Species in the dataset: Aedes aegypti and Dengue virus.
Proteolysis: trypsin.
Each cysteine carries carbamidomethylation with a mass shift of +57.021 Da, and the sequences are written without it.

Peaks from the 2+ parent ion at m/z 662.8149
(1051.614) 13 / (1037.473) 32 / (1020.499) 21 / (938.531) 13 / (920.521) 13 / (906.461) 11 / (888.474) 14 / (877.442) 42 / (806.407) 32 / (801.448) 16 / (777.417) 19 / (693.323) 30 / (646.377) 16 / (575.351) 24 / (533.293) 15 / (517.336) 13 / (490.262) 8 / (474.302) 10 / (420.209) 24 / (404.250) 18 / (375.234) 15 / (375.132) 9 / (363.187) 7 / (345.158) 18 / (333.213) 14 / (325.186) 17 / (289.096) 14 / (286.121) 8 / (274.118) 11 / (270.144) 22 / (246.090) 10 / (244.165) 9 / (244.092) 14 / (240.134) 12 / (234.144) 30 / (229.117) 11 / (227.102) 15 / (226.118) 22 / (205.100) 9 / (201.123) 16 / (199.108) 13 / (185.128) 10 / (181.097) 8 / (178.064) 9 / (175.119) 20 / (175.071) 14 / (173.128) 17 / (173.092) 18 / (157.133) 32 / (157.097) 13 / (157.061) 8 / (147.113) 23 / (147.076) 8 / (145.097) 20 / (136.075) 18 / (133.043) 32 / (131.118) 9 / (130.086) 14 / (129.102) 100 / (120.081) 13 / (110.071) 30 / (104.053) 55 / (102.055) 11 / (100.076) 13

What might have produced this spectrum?
SSLCALCIGSEK
Probability: 0.99

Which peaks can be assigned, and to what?
y1 = 147.11 | y3 = 363.19 | y4 = 420.21 | y5 = 533.29 | y6 = 693.32 | y7 = 806.41 | y8 = 877.44 | y9 = 1037.47 | b2 = 175.07 | y1-H2O = 129.10 | y1-NH3 = 130.09 | b2-H2O = 157.06 | b3-H2O = 270.14 | a2 = 147.08 | internal LCA = 345.16 | immonium E = 102.06 | immonium C(cam) = 133.04

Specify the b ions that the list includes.
b2.

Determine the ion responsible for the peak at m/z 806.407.
m/z 806.407 is labelled y7, which refers to the last 7 residues (LCIGSEK), charge 1+.

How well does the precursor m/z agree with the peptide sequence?
Compared with the calculated m/z (662.8154), the error amounts to -0.8 ppm.